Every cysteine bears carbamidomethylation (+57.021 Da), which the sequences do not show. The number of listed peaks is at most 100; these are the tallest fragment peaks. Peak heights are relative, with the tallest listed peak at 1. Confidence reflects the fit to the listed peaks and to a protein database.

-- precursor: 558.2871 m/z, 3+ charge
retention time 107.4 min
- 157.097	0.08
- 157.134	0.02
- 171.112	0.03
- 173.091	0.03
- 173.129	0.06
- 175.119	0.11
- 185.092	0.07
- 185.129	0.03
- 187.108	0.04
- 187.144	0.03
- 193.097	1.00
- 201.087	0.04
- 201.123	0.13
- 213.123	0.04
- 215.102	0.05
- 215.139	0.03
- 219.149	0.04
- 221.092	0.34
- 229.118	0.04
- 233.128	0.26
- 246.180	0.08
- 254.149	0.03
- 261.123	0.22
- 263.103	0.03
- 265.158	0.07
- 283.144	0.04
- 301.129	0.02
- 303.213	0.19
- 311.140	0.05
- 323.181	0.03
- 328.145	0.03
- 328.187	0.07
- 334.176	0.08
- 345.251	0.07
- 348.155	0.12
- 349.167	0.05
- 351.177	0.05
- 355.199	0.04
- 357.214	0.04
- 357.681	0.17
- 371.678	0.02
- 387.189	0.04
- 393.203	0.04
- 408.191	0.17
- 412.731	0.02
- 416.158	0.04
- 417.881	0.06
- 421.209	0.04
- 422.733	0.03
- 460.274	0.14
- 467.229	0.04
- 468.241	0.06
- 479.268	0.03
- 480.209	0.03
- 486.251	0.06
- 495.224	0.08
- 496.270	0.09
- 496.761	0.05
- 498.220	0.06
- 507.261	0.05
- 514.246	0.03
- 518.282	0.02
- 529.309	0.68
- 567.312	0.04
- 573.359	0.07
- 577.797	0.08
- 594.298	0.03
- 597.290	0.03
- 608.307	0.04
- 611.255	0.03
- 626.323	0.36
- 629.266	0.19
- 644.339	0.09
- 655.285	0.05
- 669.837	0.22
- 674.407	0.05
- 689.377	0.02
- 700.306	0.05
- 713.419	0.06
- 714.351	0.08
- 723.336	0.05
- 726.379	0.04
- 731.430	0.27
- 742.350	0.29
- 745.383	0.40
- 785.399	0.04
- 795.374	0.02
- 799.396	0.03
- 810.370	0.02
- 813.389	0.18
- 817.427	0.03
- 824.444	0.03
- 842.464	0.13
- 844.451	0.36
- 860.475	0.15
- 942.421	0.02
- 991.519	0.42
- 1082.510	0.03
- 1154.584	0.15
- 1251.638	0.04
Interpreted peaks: y2 +VK = 246.180 | y3 +V = 345.251 | y3^2 = 173.129 | y4 +D = 460.274 | y5 +L = 573.359 | y6 +T = 674.407 | y7 +G = 731.430 | y8 +E = 860.475 | b4 = 351.177 | b5 +Y = 514.246 | b6 +D = 629.266 | b7 +L = 742.350 | b7^2 = 371.678 | b8 +A = 813.389 | b9 +E = 942.421 | b14^2 = 714.351 | y7-H2O = 713.419 | y7-H2O^2 = 357.214 | y8-H2O = 842.464 | b6-H2O = 611.255 | b8-H2O = 795.374 | a4 = 323.181 | a8 = 785.399 | internal LDV = 328.187 | internal GTLD = 387.189 | internal HYD = 416.158
Possible sequences: {"GGVHYDLAEGTLDVVK": "99%"}
PTMs: none | Precursor error: -4.4 ppm | Intensity explained: 22% | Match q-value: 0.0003 | Taxon: Aquifex aeolicus

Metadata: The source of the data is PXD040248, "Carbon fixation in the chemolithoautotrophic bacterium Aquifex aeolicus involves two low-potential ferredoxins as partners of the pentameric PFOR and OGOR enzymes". Species of origin: Aquifex aeolicus. The sample: strain: VF5; material: cells; medium: SME mineral medium with thiosulfate under H2/CO2; time: late exponential phase; extract: total protein extract (5% SDS), S-Trap digestion. Protease for the digest: trypsin. Instrument = Q Exactive; fragmentation = HCD.